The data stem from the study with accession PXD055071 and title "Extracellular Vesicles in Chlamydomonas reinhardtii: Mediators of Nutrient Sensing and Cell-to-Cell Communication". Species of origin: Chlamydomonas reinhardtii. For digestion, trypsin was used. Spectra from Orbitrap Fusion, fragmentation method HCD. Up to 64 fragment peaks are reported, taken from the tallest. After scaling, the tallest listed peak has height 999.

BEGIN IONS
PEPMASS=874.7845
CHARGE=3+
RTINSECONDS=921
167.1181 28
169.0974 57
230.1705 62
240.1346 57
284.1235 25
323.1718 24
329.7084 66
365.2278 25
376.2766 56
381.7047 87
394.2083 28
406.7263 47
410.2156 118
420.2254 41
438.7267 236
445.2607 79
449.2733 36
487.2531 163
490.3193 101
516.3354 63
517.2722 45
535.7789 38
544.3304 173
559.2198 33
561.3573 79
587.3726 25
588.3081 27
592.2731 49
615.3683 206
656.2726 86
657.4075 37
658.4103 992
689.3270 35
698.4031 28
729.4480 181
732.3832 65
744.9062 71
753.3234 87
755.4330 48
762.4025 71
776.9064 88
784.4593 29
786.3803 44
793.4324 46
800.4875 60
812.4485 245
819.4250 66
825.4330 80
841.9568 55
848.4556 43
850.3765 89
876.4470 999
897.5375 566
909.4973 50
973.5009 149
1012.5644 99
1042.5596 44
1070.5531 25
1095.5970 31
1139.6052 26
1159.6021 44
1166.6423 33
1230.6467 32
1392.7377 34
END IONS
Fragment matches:
169.0974	internal-PA
230.1705	whole tag
240.1346	internal-PAA
284.1235	internal-DPA
323.1718	internal-PPQ
329.7084	y4^2
365.2278	y5^2
376.2766	y1
394.2083	internal-PPQA
420.2254	internal-PPPQ
445.2607	b3
449.2733	y7^2
490.3193	y2
516.3354	a4
544.3304	b4
559.2198	internal-PQAM[Oxidation]D
561.3573	y3
587.3726	a5
615.3683	b5
656.2726	internal-PPQAM[Oxidation]D
658.4103	y4
698.4031	b6-CH4SO
729.4480	y5
744.9062	y13-CH4SO^2
762.4025	b6
776.9064	y13^2
793.4324	y14-CH4SO^2
800.4875	y6
812.4485	b8-CH4SO
819.4250	b7
825.4330	y14^2
848.4556	a8
876.4470	b8
897.5375	y7
909.4973	b9-CH4SO
973.5009	b9
1012.5644	y8
1042.5596	a10
1070.5531	b10
1095.5970	y9-CH4SO
1159.6021	y9
1166.6423	y10-CH4SO
1230.6467	y10
Plausible peptides:
- [TMT6plex]-GSAVAM[Oxidation]GGPPPPQAM[Oxidation]DPAAPANK[TMT6plex], secure, 99%
Molecular formula: C107[13C]8H186N28[15N]2O35S2; Error: -1.2 ppm; Share of listed intensity explained: 79%; Bond coverage: 18 of 22; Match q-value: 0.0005; Precursor neutral mass: 2621.332 Da